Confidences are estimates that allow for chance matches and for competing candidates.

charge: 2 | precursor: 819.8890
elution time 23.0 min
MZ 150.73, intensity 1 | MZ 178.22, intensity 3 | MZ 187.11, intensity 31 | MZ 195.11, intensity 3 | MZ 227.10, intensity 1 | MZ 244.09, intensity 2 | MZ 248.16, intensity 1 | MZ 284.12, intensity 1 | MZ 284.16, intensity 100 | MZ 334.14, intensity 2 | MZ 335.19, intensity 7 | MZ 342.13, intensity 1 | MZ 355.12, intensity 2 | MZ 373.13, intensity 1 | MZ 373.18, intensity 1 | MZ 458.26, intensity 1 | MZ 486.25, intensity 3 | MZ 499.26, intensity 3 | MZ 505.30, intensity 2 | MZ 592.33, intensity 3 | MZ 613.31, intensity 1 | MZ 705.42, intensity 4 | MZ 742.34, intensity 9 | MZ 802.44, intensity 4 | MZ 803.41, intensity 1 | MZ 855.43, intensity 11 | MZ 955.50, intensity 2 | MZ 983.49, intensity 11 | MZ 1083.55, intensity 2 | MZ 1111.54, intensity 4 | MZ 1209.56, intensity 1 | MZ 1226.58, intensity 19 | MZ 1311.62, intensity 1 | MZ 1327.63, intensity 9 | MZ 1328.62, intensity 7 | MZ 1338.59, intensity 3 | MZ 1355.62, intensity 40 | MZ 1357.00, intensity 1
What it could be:
#1 RVNENELQQDEPPA: high, 99%
Mods: none; Calculated monoisotopic mass: 1637.7645 Da; Intensity explained: 87%; Bonds covered: 9 of 13; Order not shown by the fragments: R1-E4, P13-A14
Fragment matches:
mz,ion
284.16,y(3)+
1355.62,b(11)+
187.11,y(2)+
1226.58,b(10)+
983.49,b(8)+
855.43,b(7)+
742.34,b(6)+
1327.63,a(11)+
1328.62,a(11)+ M+1
1111.54,b(9)+
1338.59,b(11)-NH3+
195.11,PP internal
499.26,b(4)+
1083.55,a(9)+
244.09,NE internal
355.12,ENE-H2O internal
955.50,a(8)+
227.10,EP internal
342.13,DEP internal
613.31,b(5)+
373.13,ENE internal

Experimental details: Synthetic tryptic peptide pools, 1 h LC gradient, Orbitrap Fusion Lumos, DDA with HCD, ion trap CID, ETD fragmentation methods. Recorded for this sample: run type: standard; material: synthetic tryptic peptide pool. Fragmented by HCD. Source: synthetic peptides.